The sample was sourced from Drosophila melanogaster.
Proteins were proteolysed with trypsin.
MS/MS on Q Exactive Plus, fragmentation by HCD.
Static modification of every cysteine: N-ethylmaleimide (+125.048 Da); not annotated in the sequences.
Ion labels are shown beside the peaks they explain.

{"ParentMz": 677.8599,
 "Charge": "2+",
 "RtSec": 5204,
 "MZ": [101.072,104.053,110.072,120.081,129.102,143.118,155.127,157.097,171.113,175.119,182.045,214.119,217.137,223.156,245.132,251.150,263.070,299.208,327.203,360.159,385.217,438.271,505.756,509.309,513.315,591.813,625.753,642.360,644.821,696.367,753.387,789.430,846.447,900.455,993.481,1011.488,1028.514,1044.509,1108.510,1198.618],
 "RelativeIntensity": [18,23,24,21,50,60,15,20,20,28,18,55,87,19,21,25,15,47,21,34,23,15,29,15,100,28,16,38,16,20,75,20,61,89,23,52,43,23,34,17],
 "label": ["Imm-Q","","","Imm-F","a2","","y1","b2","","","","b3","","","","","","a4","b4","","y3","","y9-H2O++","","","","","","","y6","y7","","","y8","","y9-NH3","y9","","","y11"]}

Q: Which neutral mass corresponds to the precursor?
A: 1353.705 Da, from (m/z − 1.00728) × 2.

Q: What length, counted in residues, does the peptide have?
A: Residues: 13.

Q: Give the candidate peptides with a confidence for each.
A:
1. GVGIQFGPDVTEK(+8), probability 99%